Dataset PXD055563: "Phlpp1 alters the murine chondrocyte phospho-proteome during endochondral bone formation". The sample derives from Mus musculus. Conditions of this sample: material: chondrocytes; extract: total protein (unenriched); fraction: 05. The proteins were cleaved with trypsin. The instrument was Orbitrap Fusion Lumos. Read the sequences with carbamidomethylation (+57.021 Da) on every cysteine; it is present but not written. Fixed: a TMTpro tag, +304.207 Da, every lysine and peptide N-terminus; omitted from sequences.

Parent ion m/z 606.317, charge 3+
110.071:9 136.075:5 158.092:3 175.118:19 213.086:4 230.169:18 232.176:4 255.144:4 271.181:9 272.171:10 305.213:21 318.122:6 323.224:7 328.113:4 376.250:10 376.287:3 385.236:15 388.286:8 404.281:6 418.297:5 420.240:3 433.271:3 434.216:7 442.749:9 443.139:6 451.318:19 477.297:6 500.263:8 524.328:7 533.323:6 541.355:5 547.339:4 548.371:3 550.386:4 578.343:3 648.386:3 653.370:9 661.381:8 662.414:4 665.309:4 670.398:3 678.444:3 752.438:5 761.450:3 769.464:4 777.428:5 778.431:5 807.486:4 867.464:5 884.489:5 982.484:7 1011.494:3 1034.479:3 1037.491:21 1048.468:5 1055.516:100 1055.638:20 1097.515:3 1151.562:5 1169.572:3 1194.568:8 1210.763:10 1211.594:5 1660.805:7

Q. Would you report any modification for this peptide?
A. No modifications to list.

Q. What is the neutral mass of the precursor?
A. 1815.929 Da, the result of (m/z minus 1.00728) times 3.

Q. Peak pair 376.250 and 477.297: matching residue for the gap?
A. A gap of 101.047 fits threonine (T), residue mass 101.048.

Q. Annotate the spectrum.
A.
175.12	y1 +R
272.17	y2 +P
541.36	y4 +LR
271.18	y4++
670.40	y5 +E
769.46	y6 +V
385.24	y6++
884.49	y7 +D
442.75	y7++
500.26	y8++ +D
1211.59	y10 +PD
376.25	b1 +A
477.30	b2 +T
1048.47	b7
158.09	y1-NH3
255.14	y2-NH3
524.33	y4-NH3
653.37	y5-NH3
752.44	y6-NH3
867.46	y7-NH3
982.48	y8-NH3
1097.52	y9-NH3
1194.57	y10-NH3
578.34	a3
328.11	int. PDD
443.14	int. PDDD
305.21	tag ion

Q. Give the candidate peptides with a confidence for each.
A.
1) ATEPDDDVELRPR: 0.99

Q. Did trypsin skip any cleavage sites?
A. It has none.

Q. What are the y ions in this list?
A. y1, y2, y4, y5, y6, y7, y8 and y10.

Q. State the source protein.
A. Eukaryotic translation initiation factor 2-alpha kinase 3 (Eif2ak3, Q9Z2B5), residues 85 to 97.

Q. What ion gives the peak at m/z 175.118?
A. The peak at m/z 175.118 is y1: the last residue (R), charge 1+.